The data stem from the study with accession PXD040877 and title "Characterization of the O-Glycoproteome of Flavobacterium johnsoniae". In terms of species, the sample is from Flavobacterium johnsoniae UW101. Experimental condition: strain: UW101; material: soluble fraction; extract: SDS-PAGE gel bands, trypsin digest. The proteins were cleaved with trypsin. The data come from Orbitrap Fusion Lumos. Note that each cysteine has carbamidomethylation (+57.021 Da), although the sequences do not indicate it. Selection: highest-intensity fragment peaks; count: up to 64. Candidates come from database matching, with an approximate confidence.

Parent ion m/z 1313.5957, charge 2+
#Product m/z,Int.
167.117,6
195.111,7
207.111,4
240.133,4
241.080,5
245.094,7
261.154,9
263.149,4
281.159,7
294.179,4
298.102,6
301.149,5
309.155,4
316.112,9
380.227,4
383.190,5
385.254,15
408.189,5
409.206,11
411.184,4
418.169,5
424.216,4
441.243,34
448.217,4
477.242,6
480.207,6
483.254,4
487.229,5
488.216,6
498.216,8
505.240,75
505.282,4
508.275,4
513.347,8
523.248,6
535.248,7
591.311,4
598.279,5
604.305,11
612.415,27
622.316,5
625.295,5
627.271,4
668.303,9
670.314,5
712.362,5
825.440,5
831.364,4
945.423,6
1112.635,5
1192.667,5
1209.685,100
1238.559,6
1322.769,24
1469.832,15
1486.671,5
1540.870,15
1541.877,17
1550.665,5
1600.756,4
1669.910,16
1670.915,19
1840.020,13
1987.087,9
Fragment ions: 241.080 -> b2-H2O | 261.154 -> y2 | 298.102 -> b3-H2O | 301.149 -> int. SNV | 316.112 -> b3 | 408.189 -> y3 | 411.184 -> b4-H2O | 441.243 -> y4-CH4SO | 448.217 -> int. FSNV | 487.229 -> y4-H2O | 488.216 -> y4-NH3 | 498.216 -> b5-H2O | 505.240 -> y4 | 604.305 -> y5-CH4SO | 668.303 -> y5 | 831.364 -> y6 | 945.423 -> b9-H2O | 1238.559 -> y10-CH4SO | 1486.671 -> y12-CH4SO | 1550.665 -> y12
Potential peptides:
- EEGLSFSNVITFNLDEYYPM(+15.99)NK - 90%
Mods: oxidation on M20
Monoisotopic mass: 2625.1945 Da
Explained intensity: 33%
Bonds covered: 7 of 21
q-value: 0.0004
Protein match: Glucosamine-6-phosphate deaminase (nagB, A5FAF3)
Residues the ladder does not order: E1-G3, L4-I10, T11-E16, N21-K22